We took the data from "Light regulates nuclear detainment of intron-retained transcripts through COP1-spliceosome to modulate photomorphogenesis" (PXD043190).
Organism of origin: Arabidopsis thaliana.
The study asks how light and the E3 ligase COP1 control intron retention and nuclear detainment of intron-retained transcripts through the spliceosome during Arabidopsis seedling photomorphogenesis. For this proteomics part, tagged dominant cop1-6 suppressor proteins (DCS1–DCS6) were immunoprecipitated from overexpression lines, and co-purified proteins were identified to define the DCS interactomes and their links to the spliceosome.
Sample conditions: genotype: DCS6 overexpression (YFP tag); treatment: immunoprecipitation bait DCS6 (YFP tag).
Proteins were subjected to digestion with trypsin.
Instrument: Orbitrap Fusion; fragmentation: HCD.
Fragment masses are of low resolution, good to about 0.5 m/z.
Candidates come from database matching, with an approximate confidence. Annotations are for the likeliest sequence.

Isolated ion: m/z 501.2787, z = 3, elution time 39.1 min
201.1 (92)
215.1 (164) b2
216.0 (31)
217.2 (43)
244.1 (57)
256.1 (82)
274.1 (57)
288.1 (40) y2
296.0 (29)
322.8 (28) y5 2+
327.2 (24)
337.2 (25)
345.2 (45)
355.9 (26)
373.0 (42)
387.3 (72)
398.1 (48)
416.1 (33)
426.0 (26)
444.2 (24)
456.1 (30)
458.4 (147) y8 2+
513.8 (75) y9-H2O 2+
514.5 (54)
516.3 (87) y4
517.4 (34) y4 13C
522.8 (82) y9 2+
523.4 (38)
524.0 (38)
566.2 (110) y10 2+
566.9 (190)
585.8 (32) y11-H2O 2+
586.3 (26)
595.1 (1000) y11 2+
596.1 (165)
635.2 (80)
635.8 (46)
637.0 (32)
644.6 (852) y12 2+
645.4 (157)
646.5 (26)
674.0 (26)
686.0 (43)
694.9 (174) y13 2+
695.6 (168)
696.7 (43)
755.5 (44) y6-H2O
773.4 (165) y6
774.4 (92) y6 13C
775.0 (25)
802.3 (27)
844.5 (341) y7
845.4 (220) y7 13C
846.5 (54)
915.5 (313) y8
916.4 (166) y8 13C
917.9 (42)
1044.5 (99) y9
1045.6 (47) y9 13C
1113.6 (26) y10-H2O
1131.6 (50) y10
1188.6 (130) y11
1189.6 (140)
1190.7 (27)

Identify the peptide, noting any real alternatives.
#1 LTVGSEAAEKEVIR (confidence 0.99)